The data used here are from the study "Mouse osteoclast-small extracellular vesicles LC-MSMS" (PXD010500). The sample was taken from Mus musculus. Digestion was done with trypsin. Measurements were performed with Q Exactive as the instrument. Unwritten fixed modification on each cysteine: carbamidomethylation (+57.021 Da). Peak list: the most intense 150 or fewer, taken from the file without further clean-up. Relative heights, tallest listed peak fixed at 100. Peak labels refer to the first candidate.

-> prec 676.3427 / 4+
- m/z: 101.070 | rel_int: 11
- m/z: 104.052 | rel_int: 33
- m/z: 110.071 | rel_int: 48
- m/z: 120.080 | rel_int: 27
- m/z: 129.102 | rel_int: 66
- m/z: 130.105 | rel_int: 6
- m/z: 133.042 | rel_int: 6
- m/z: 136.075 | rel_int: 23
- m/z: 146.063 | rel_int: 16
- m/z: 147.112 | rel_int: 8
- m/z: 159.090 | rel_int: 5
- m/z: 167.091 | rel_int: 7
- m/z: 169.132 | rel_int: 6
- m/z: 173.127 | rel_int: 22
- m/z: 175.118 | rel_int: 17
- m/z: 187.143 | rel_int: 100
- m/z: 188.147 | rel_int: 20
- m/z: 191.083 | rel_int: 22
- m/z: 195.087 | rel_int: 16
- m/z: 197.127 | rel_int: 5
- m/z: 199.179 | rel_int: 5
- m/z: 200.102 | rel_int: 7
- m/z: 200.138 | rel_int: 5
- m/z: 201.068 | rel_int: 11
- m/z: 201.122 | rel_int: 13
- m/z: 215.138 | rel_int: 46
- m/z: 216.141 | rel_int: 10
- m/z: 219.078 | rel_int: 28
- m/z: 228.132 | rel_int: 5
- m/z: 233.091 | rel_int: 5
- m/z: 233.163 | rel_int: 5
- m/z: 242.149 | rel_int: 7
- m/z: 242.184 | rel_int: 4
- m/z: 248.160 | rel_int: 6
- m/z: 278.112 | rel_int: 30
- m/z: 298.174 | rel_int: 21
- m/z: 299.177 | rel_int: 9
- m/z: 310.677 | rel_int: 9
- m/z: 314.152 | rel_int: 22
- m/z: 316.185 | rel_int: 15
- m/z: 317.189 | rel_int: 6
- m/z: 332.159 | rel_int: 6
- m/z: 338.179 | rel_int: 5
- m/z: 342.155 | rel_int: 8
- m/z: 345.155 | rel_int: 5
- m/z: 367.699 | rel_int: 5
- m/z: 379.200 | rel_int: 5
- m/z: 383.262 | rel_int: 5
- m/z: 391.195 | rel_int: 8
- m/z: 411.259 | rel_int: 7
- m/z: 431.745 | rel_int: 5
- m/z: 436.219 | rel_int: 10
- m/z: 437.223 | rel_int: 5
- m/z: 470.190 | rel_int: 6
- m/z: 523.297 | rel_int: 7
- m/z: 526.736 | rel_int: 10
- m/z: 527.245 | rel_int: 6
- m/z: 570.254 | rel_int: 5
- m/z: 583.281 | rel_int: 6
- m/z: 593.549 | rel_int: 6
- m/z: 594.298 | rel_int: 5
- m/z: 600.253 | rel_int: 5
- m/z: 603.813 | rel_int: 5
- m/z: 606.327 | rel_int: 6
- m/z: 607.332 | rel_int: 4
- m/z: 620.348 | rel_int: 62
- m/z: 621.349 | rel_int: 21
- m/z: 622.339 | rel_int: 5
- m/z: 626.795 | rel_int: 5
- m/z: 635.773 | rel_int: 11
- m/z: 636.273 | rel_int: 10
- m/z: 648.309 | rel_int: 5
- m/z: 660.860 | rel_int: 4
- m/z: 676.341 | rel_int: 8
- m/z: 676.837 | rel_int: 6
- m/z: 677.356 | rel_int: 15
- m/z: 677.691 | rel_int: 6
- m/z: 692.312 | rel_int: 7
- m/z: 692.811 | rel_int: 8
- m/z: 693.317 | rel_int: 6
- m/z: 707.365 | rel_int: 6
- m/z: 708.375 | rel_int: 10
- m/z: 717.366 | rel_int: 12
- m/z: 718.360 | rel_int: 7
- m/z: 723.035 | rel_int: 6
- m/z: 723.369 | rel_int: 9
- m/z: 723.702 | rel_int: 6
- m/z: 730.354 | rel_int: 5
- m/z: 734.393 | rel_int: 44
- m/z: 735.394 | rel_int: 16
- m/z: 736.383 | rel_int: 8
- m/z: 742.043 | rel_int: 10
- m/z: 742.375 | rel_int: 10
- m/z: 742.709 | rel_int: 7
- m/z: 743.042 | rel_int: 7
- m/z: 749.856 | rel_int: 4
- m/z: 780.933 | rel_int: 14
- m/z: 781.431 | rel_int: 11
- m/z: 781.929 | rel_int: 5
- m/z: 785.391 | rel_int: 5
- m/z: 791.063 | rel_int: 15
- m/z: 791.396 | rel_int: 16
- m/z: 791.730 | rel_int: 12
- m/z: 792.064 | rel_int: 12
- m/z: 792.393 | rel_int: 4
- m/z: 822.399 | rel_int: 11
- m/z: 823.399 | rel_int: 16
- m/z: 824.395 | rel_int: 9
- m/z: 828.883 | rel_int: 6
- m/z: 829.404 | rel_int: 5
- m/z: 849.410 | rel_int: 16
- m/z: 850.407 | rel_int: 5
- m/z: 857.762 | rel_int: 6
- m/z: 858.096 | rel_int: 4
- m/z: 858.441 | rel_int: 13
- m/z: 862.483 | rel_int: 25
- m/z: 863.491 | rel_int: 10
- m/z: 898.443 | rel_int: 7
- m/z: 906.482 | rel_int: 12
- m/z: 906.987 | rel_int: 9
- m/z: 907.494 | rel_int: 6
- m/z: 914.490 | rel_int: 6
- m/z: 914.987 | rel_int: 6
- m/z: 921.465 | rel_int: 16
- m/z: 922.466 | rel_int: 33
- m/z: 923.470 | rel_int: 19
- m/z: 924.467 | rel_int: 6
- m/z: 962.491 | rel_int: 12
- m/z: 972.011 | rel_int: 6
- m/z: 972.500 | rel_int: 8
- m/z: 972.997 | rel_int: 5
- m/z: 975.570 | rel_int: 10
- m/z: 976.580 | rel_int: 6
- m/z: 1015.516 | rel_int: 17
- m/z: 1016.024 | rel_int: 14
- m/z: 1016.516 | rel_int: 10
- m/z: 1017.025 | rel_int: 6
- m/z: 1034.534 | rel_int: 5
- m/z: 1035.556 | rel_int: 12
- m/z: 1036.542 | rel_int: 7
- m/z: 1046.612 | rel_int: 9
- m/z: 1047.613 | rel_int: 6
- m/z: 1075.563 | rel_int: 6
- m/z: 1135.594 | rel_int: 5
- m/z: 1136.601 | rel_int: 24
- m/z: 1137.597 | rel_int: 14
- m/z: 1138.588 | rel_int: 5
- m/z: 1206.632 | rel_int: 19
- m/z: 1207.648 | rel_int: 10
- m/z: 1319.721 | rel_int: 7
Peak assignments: y1 at 175.118; y2 at 338.179; y4 at 523.297; y5 at 620.348; y5²⁺ at 310.677; y6 at 734.393; y6²⁺ at 367.699; y7 at 862.483; y7²⁺ at 431.745; y8 at 975.570; y9 at 1046.612; y10 at 1206.632; y10²⁺ at 603.813; y11 at 1319.721; y14²⁺ at 780.933; y17²⁺ at 906.482; y18²⁺ at 972.011; y19²⁺ at 1015.516; y20³⁺ at 723.035; y21³⁺ at 742.043; y22³⁺ at 791.063; y22⁴⁺ at 593.549; y24³⁺ at 857.762; b2 at 219.078; b3 at 332.159; b12²⁺ at 600.253; b13²⁺ at 635.773; b14²⁺ at 692.312; b16²⁺ at 828.883; y6-NH3 at 717.366; b2-H2O at 201.068; b3-H2O at 314.152; a2 at 191.083; precursor⁴⁺ at 676.341; internal GH-CO at 167.091; internal SI-CO at 173.127; internal GH at 195.087; internal SI at 201.122; internal GAL at 242.149; internal LK at 242.184; internal FGH at 342.155; internal ICA at 345.155; imm(M) at 104.052; imm(H) at 110.071; imm(F) at 120.080; imm(C(cam)) at 133.042; imm(Y) at 136.075; y5+i at 621.349; b13²⁺+i at 636.273; b14²⁺+i at 692.811; b14²⁺+2i at 693.317; y20³⁺+i at 723.369; y20³⁺+2i at 723.702; y6+i at 735.394; y21³⁺+i at 742.375; y21³⁺+2i at 742.709; y21³⁺+3i at 743.042; y14²⁺+i at 781.431; y14²⁺+2i at 781.929; y22³⁺+i at 791.396; y22³⁺+2i at 791.730; y22³⁺+3i at 792.064; y24³⁺+i at 858.096; y7+i at 863.491; y17²⁺+i at 906.987; y17²⁺+2i at 907.494; y8+i at 976.580; y19²⁺+i at 1016.024; y9+i at 1047.613
Rank 1: MSIFGHSMGGHGALICALKNPGKYR
Confidence: 99%
Bonds covered: 21 of 24; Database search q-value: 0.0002; Protein: S-formylglutathione hydrolase (Esd, Q9R0P3); Position in protein: 143-167; Species: Mus musculus; Order taken from the database: G9-H11, G22-K23
Likely also present: TLTIVDTGIGMTK [z=2] - y1 at 147.112; b2 at 215.138; y2 at 248.160; b3 at 316.185; y3 at 379.200; y4 at 436.219; y6 at 606.327; y8 at 822.399; y9 at 921.465; y11 at 1135.594